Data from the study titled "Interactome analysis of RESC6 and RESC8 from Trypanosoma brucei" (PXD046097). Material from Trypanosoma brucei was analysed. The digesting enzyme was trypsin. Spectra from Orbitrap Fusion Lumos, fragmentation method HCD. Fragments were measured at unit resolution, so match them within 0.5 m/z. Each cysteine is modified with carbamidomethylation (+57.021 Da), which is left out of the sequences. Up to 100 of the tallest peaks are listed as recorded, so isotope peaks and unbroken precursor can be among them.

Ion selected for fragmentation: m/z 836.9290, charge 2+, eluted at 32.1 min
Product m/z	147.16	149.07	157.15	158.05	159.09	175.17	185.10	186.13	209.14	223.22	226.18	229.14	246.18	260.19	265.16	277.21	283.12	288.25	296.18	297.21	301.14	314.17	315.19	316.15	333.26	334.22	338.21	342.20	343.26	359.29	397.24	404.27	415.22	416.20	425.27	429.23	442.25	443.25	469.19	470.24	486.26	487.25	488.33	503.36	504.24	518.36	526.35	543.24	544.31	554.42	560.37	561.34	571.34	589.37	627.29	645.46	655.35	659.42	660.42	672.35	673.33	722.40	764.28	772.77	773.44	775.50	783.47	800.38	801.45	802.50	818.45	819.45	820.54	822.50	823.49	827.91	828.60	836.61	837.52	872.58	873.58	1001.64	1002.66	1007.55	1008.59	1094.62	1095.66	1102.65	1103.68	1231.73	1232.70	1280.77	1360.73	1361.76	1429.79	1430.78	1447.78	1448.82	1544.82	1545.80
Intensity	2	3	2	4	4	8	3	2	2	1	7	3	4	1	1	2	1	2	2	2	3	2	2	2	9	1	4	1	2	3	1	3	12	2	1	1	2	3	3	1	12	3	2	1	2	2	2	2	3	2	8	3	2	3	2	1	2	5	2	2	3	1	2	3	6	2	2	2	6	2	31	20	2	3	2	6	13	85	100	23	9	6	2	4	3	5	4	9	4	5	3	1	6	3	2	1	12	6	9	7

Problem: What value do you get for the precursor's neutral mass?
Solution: Result 1671.843 Da; calc: (m/z − 1.00728) × 2.

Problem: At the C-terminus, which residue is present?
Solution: Arginine [R].

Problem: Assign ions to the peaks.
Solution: 175.17 [y1 +R], 288.25 [y2 +I], 359.29 [y3 +A], 488.33 [y4 +E], 589.37 [y5 +T], 775.50 [y7 +SV], 872.58 [y8 +P], 1001.64 [y9 +E], 1102.65 [y10 +T], 1231.73 [y11 +E], 1360.73 [y12 +E], 1447.78 [y13 +S], 1544.82 [y14 +P], 226.18 [b2 +KP], 442.25 [b4 +SE], 571.34 [b5 +E], 672.35 [b6 +T], 801.45 [b7 +E], 157.15 [y1-H2O], 342.20 [y3-NH3], 1429.79 [y13-H2O], 209.14 [b2-NH3], 296.18 [b3-NH3], 425.27 [b4-NH3], 554.42 [b5-NH3], 655.35 [b6-NH3], 783.47 [b7-H2O], 827.91 [prec-H2O^2+], 802.50 [b7 isotope], 873.58 [y8 isotope], 1002.66 [y9 isotope], 1103.68 [y10 isotope], 1232.70 [y11 isotope], 1361.76 [y12 isotope], 1448.82 [y13 isotope], 1545.80 [y14 isotope]

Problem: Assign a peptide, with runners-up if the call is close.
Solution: KPSEETEPSVTEAIR (99%)

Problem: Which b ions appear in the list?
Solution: b2, b4, b5, b6 and b7.

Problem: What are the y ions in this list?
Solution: y1, y2, y3, y4, y5, y7, y8, y9, y10, y11, y12, y13 and y14.

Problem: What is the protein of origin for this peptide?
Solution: Uncharacterized protein (Tb10.26.0630, Q389K6), residues 492 to 506.